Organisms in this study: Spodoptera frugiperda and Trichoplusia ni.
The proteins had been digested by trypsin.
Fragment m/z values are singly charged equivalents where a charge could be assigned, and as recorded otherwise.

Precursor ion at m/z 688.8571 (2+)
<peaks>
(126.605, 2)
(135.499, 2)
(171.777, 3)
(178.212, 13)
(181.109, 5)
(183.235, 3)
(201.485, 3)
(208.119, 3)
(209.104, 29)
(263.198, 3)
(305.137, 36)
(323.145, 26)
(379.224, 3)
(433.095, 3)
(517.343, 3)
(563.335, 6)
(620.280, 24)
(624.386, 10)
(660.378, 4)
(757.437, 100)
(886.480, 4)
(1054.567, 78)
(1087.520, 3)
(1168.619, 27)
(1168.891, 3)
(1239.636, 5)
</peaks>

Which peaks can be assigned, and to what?
757.44 → y7
1054.57 → y10
305.14 → b3-H2O
209.10 → b2
1168.62 → y11
323.15 → b3
620.28 → b6
563.34 → y5
181.11 → a2
1239.64 → y12
886.48 → y8
660.38 → y6
1087.52 → b11-H2O
379.22 → y7++

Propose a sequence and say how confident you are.
  HANPAEPPPPPPR (99%)

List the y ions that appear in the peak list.
y5, y6, y7, y8, y10, y11 and y12.

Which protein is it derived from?
La-related protein 1-like (LOC113508673, A0A7E5X2W4, Trichoplusia ni), residues 921 to 933.